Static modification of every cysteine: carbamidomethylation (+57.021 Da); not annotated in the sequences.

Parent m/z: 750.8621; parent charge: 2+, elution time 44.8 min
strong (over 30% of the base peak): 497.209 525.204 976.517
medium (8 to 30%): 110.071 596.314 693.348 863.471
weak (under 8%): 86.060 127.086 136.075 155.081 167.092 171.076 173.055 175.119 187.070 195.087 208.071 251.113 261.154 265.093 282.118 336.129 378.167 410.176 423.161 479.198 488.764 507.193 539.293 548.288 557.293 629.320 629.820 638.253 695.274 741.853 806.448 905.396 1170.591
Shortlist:
- DGASGHP[Oxidation]GPIGPP[Oxidation]GPR (prob. 65%)
Observed mass: 1499.710 Da
Assigned peaks: [(175.119, "y1"), (539.293, "y5"), (596.314, "y6"), (806.448, "y8"), (863.471, "y9"), (976.517, "y10"), (488.764, "y10^2+"), (557.293, "y11^2+"), (1170.591, "y12"), (629.320, "y13^2+"), (693.348, "y15^2+"), (173.055, "b2"), (525.204, "b6"), (638.253, "b7"), (695.274, "b8"), (507.193, "b6-18"), (497.209, "a6"), (741.853, "parent-18^2+"), (127.086, "int GP-28"), (155.081, "int GP"), (167.092, "int GH-28"), (171.076, "int P[Oxidation]G"), (195.087, "int GH"), (251.113, "int HP[Oxidation]"), (282.118, "int SGH"), (110.071, "imm H"), (629.820, "y13^2+ isotope")]

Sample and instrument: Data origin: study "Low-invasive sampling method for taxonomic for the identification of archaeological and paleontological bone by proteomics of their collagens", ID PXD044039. Recorded for this sample: material: bone. Proteins were digested with trypsin. Data acquired on Q Exactive Plus.